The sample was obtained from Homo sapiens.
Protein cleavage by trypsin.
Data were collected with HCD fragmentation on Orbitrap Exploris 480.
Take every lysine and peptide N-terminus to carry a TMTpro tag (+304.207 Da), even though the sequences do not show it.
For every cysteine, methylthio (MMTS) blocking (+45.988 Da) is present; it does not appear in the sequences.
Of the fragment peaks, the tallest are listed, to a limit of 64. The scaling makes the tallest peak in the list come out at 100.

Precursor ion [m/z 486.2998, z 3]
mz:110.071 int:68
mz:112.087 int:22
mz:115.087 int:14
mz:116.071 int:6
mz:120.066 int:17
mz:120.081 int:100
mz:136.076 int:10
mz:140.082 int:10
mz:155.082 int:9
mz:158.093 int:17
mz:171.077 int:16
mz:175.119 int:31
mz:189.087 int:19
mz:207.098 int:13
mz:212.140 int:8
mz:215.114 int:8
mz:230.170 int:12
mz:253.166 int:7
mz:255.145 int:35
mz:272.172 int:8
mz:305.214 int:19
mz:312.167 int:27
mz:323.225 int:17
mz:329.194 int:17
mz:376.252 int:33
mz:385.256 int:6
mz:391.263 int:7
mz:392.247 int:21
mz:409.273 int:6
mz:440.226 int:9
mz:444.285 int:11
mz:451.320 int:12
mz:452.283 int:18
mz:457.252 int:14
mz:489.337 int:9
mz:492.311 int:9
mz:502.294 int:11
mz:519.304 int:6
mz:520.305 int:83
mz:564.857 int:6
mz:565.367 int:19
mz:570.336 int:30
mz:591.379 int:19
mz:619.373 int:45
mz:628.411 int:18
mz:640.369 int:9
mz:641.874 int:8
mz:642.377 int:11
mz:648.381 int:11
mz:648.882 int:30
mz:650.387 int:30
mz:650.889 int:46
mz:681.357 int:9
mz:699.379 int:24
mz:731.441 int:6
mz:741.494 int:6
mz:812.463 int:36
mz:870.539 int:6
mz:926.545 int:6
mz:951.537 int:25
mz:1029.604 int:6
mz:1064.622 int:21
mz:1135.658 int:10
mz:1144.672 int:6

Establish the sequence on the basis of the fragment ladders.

The neutral mass calculated from the precursor m/z 486.2998 and charge 3+ is 1455.878 Da.

With water plus a proton (19.018) as the starting point, the y ladder from the C-terminus reads:
y1 175.119: +156.101 = R
y2 272.172: +97.053 = P
y3 329.194: +57.022 = G
y4 457.252: +128.058 = Q
y5 570.336: +113.084 = L/I
y6 699.379: +129.043 = E
y7 812.463: +113.084 = L/I
From the last y ion up to MH+: 644.42 = an unresolved gap

b series, N-terminal residue first, counted from a proton (1.007):
b1 376.252: +375.245 = A with the terminal +304.21
b2 489.337: +113.085 = L/I

From b 489.337, y 812.463 and the neutral mass: 156.09 = R

Assigned peptide AIRLELQGPR, theoretical mass 1455.885 Da. Note that the steps do not separate L from I.

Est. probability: 0.99
Peak labels: imm R-NH3 (112.087); y_1-NH3 (158.093); y_1 (175.119); y_2-NH3 (255.145); y_2 (272.172); intact tag (305.214); y_3-NH3 (312.167); b_3++ (323.225); y_3 (329.194); b_1 (376.252); y_4-NH3 (440.226); b_5++ (444.285); y_4 (457.252); b_2 (489.337); b_6-NH3++ (492.311); b_7++ (564.857); y_5 (570.336); b_3-NH3 (628.411); y_6 (699.379); b_4-NH3 (741.494); y_7 (812.463); b_5-NH3 (870.539); y_8-NH3 (951.537); y_9-NH3 (1064.622)